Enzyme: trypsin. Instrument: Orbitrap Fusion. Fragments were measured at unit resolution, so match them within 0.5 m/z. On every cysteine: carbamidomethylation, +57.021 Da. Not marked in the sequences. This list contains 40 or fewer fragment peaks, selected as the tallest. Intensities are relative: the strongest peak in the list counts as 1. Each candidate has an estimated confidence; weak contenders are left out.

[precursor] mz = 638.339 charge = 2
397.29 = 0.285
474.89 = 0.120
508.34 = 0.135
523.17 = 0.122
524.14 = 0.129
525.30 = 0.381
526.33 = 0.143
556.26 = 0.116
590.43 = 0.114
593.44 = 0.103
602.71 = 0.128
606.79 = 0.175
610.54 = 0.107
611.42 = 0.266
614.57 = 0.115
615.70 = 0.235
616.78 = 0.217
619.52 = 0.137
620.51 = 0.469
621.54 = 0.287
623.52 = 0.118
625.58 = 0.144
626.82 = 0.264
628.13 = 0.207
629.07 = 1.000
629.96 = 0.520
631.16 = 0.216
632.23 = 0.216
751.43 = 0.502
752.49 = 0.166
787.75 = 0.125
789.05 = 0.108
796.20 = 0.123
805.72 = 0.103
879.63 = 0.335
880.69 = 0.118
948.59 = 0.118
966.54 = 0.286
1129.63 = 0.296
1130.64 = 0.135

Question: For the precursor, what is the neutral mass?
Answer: 1274.663 Da, found by subtracting 1.00728 from the m/z and multiplying the difference by 2.

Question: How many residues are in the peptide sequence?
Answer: Peptide length = 10 residues.

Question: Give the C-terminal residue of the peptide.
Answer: Lysine (K).

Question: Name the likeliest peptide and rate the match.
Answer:
#1 (-17.03)-QRQEIIQSYK [0.98]

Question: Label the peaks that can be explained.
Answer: 397.29 [y_3], 508.34 [b_4-NH3 or y_4-NH3], 525.30 [y_4 or b_4], 629.07 [precursor-H2O 2+], 751.43 [y_6], 752.49 [y_6 iso1], 879.63 [b_7], 880.69 [b_7 iso1], 948.59 [b_8-H2O], 966.54 [b_8], 1129.63 [b_9], 1130.64 [b_9 iso1]

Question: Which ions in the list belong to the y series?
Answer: y3 and y6.

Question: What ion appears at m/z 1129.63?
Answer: mz=1129.63; ion=b_9; description=the first 9 residues (QRQEIIQSY), charge 1+

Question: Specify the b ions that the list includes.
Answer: b7, b8 and b9.